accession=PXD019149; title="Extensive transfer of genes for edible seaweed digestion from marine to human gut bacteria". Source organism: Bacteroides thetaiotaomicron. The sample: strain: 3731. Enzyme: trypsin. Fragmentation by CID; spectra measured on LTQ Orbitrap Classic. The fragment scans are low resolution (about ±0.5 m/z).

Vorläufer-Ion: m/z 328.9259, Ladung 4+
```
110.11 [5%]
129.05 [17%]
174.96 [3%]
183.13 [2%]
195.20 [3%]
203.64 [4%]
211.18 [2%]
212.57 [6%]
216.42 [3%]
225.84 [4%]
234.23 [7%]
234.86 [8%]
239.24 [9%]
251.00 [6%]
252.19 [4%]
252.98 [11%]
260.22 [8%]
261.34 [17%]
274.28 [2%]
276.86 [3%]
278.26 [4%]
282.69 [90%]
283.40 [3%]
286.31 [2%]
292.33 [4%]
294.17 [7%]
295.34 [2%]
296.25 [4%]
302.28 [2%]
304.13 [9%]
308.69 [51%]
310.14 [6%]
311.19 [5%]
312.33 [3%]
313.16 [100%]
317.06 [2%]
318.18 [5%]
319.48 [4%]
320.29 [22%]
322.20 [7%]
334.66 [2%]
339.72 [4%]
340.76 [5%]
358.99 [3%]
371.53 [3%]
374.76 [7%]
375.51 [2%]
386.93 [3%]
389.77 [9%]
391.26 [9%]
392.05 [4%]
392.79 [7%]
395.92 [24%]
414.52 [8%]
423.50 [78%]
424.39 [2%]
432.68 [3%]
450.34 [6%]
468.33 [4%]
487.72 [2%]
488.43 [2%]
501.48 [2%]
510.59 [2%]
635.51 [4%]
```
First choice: HTTKPLM(ox)GHFK
Probability: 0.99
Close rivals: n/a
Modifications: oxidation on M7
Elemental formula: C59H93N17O15S
Calculated monoisotopic mass: 1311.6758 Da
Explained intensity: 33%
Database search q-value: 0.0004
Source protein: Large ribosomal subunit protein uL3 (rplC, Q8A476)
Location: 59-69
Species: Bacteroides thetaiotaomicron
Neutral mass: 1311.674 Da
Stretches of unproven order: H1-T2, T3-K4, P5-H9
Ion assignments: y(1)-H2O at 129.05 | b(2) at 239.24 | y(7)^3+ at 282.69 | y(2) at 294.17 | b(10)^3+ at 389.77 | y(7)^2+ at 423.50 | b(4) at 468.33